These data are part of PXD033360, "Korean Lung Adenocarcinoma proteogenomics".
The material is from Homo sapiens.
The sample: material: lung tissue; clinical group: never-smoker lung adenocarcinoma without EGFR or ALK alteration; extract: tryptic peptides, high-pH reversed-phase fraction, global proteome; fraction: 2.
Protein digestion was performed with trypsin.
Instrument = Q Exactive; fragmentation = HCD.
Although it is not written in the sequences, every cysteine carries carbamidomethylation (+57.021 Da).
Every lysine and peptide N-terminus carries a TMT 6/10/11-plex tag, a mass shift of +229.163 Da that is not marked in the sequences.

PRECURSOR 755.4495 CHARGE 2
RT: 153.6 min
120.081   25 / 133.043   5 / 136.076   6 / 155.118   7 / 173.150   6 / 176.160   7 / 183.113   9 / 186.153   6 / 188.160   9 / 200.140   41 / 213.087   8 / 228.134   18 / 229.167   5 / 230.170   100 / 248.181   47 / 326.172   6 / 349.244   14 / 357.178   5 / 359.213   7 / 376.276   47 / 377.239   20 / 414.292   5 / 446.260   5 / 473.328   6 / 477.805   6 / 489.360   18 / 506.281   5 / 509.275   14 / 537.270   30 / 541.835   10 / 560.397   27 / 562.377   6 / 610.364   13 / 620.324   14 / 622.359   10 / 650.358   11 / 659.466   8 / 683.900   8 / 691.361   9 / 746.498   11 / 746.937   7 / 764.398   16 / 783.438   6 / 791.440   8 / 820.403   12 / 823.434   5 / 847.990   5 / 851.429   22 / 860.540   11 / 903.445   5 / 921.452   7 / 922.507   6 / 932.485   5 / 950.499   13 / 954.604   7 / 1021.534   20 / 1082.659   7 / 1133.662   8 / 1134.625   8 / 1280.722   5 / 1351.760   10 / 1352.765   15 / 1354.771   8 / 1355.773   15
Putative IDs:
1. FCINSVALK - confident, 99%
Mods: only the fixed ones
Theoretical neutral mass: 1508.8791 Da
Intensity explained: 62%
Bond coverage: 8 of 8
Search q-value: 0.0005
Protein's organism: Homo sapiens
Assigned peaks:
120.081   25 imm(F) / 133.043   5 imm(C(cam)) / 136.076   6 n/a / 155.118   7 n/a / 173.150   6 n/a / 176.160   7 n/a / 183.113   9 n/a / 186.153   6 n/a / 188.160   9 n/a / 200.140   41 int. IN-CO / 213.087   8 n/a / 228.134   18 int. IN / 229.167   5 n/a / 230.170   100 intact tag / 248.181   47 n/a / 326.172   6 n/a / 349.244   14 a(1) / 357.178   5 n/a / 359.213   7 n/a / 376.276   47 y(1) / 377.239   20 b(1) / 414.292   5 n/a / 446.260   5 n/a / 473.328   6 n/a / 477.805   6 n/a / 489.360   18 y(2) / 506.281   5 n/a / 509.275   14 a(2) / 537.270   30 b(2) / 541.835   10 n/a / 560.397   27 y(3) / 562.377   6 n/a / 610.364   13 n/a / 620.324   14 n/a / 622.359   10 a(3) / 650.358   11 b(3) / 659.466   8 y(4) / 683.900   8 n/a / 691.361   9 n/a / 746.498   11 y(5) / 746.937   7 precursor-NH3++ / 764.398   16 b(4) / 783.438   6 n/a / 791.440   8 n/a / 820.403   12 n/a / 823.434   5 a(5) / 847.990   5 n/a / 851.429   22 b(5) / 860.540   11 y(6) / 903.445   5 n/a / 921.452   7 n/a / 922.507   6 a(6) / 932.485   5 b(6)-H2O / 950.499   13 b(6) / 954.604   7 n/a / 1021.534   20 b(7) / 1082.659   7 n/a / 1133.662   8 y(8) / 1134.625   8 b(8) / 1280.722   5 n/a / 1351.760   10 n/a / 1352.765   15 n/a / 1354.771   8 n/a / 1355.773   15 n/a